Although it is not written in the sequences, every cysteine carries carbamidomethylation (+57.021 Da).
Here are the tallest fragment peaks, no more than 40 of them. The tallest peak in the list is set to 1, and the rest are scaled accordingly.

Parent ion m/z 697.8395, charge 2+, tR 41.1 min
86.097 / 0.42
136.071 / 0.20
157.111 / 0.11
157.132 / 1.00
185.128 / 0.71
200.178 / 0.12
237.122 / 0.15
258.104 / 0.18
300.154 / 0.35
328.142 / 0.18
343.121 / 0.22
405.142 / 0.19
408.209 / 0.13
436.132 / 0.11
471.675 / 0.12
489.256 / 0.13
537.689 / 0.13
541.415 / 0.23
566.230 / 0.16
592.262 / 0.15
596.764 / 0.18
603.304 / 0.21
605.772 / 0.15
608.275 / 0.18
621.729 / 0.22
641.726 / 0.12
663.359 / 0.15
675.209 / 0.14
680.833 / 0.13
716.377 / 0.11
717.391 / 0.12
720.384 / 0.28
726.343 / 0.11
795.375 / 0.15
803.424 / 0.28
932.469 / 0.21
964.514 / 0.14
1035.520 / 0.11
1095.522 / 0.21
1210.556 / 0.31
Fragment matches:
y5: 603.304
y7 +SI: 803.424
y8 +E: 932.469
y9 +Y: 1095.522
y10 +D: 1210.556
y10++: 605.772
b2 +AL: 185.128
b3 +D: 300.154
b5 +YE: 592.262
a2: 157.132
L/I immonium: 86.097
Putative peptide: ALDYESINENVK
Conf.: probable, 90%
Theoretical neutral mass: 1393.6725 Da
Cleavages seen: 5 of 11
Protein match: Glutamate--glyoxylate aminotransferase 2 (L484_027698, W9RCI8)
Location: 5-16
Measured neutral mass: 1393.664 Da
Stretches of unproven order: A1-L2, S6-I7, N8-K12

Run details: Sample species: Morus alba. Proteolysis: trypsin. MS/MS on 6550 iFunnel Q-TOF LC/MS, fragmentation by CID.